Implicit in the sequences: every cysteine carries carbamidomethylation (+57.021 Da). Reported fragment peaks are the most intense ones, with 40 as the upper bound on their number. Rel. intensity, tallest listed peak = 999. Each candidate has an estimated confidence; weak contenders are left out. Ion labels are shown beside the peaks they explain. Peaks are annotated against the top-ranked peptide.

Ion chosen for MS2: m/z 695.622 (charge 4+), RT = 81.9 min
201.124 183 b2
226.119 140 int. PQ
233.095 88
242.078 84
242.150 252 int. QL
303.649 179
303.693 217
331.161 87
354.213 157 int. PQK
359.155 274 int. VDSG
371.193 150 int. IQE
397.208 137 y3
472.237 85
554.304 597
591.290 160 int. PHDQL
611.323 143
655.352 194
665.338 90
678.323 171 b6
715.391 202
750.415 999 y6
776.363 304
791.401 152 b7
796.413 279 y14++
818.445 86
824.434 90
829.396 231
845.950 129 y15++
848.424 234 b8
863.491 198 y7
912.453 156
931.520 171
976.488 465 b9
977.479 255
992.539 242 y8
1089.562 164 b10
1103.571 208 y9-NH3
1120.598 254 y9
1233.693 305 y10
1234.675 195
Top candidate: SLPHDQLGQLVDSGVIQEIPQKYSK - 99%
Mods: none | Intensity explained: 60% | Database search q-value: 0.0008 | Taxon: Streptococcus mutans | Cleavage: one end was not made by the enzyme

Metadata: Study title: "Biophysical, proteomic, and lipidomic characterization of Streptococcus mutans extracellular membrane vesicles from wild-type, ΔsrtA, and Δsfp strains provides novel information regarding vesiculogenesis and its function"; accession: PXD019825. The sample was prepared from Streptococcus mutans serotype C. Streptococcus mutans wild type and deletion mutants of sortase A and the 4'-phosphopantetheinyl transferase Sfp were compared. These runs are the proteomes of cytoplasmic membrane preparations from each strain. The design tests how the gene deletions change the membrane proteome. Conditions of this sample: material: cytoplasmic membrane; medium: Terleckyj defined medium; genotype: wild type. Digestion enzyme: trypsin. Tandem mass spectra were obtained on Q Exactive HF.